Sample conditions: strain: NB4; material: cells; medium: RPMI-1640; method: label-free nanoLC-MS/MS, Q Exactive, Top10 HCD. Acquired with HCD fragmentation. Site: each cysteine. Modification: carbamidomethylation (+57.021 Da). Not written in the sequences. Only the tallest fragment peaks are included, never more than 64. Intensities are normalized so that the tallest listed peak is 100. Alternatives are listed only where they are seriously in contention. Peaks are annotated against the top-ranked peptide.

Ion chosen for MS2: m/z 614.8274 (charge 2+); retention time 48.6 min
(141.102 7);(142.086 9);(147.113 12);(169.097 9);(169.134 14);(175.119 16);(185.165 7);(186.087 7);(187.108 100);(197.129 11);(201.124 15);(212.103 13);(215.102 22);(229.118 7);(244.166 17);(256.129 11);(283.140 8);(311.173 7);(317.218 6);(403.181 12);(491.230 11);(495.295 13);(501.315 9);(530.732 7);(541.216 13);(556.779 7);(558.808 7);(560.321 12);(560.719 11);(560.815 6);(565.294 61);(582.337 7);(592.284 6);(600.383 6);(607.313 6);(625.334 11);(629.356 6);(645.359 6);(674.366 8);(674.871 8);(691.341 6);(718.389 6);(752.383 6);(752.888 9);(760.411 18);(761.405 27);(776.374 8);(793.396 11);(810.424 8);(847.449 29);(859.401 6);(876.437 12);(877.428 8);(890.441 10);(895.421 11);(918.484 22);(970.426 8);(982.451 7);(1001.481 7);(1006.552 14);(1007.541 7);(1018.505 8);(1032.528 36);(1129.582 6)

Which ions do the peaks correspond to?
175.119 = y1 | 501.315 = y4 | 600.383 = y5 | 760.411 = y6 | 847.449 = y7 | 918.484 = y8 | 1032.528 = y9 | 1129.582 = y10 | 565.294 = y10++ | 197.129 = b2 | 311.173 = b3 | 556.779 = y10-NH3++ | 169.134 = a2 | 283.140 = internal PNA

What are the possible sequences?
VPNASCVQVVR, probability 0.99

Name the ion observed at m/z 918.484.
The peak at m/z 918.484 is the ion y8, which here means the last 8 residues (ASCVQVVR), charge 1+.

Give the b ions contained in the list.
b2 and b3.

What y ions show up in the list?
y1, y4, y5, y6, y7, y8, y9 and y10.

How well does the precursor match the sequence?
The computed m/z is 614.8270; the error is therefore +0.7 ppm.